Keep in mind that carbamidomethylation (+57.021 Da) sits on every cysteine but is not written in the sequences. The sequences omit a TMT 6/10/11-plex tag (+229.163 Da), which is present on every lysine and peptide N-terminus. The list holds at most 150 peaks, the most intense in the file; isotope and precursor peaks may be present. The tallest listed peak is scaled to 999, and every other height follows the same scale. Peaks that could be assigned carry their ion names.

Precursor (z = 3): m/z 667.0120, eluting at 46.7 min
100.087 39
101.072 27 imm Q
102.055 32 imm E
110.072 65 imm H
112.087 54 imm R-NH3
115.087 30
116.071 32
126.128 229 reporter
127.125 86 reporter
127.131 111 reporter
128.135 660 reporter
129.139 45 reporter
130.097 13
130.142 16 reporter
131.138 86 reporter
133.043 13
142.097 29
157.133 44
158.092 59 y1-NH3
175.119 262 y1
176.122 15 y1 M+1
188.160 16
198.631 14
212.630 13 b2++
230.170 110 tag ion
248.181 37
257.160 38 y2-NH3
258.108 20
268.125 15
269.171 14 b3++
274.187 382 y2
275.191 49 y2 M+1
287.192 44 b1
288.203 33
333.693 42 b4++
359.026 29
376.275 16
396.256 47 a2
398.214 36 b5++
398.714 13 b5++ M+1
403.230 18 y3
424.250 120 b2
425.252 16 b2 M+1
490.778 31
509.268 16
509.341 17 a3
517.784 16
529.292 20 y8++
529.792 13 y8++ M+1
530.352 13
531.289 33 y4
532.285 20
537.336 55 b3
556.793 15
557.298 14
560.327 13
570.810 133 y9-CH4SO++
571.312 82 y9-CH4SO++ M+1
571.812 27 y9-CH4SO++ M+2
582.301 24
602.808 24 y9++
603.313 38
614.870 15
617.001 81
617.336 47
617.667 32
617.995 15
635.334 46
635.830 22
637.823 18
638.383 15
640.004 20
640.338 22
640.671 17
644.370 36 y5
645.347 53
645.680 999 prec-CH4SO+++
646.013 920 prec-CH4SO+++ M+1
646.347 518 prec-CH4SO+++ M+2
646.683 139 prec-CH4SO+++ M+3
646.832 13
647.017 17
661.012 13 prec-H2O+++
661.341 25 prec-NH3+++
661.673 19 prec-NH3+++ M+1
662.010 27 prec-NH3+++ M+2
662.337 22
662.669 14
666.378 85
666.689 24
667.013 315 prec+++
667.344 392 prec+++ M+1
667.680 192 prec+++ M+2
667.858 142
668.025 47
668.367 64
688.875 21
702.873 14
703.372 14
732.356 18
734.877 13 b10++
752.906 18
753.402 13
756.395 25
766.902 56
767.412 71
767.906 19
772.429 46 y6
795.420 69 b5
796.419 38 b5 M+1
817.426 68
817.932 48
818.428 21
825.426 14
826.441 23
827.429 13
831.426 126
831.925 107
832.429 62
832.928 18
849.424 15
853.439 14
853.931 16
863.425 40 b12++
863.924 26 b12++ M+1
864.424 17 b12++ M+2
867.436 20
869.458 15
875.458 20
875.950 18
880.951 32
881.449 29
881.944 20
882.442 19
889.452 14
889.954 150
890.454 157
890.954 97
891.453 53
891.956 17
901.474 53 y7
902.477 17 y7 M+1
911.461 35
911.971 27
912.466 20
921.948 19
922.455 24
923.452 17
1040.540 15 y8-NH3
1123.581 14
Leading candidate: GHLEEM[+15.9949]REQIQEVR (prob. 0.99)
Molecular formula: C80[13C]4H140N25[15N]O28S | Precursor error: -0.7 ppm | Cleavages seen: 13 of 13 | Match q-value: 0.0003 | Order taken from the database: none

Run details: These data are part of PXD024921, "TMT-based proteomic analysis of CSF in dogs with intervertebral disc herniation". Species sampled: Canis lupus familiaris. The sample: material: cerebrospinal fluid; multiplexed groups: intervertebral disc herniation and healthy control, with pooled internal standard. Proteins were subjected to digestion with trypsin. Spectra were acquired on Q Exactive Plus.